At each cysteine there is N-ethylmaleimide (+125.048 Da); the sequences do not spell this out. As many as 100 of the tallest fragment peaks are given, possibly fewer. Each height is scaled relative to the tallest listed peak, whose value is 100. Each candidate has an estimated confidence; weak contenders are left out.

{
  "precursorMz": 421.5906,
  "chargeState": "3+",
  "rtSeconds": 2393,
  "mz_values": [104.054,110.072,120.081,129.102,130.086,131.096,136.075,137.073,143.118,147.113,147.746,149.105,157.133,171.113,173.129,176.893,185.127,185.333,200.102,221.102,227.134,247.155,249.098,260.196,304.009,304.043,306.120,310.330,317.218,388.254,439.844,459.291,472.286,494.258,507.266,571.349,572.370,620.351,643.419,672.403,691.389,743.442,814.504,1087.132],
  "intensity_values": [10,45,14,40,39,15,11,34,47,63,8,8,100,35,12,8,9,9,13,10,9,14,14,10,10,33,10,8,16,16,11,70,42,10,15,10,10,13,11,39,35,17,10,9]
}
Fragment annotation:
m/z 147.11: y1 +K
m/z 260.20: y2 +I
m/z 317.22: y3 +G
m/z 388.25: y4 +A
m/z 459.29: y5 +A
m/z 572.37: y6 +I
m/z 643.42: y7 +A
m/z 185.13: b2 +AI
m/z 507.27: b5 +QHG
m/z 620.35: b6 +L
m/z 691.39: b7 +A
m/z 129.10: y1-H2O
m/z 130.09: y1-NH3
m/z 157.13: a2
m/z 143.12: int GL-CO
m/z 171.11: int GL
m/z 200.10: int AAG
m/z 110.07: immonium H
Hits: {"AIQHGLAIAAGIK": "99%"}
Mods: none
Chemical formula: C57H99N17O15
Mass error: -0.5 ppm
Explained intensity: 61%
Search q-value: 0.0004
Protein: Cytosol aminopeptidase (pepA, P68768)
Location: 173-185
Taxon: Escherichia coli
Neutral mass: 1261.750 Da

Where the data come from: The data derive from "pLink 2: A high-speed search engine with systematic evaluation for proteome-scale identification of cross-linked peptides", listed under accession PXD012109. The sample was obtained from Escherichia coli. Digestion was done with trypsin. MS2 spectra: HCD, acquired on Q Exactive.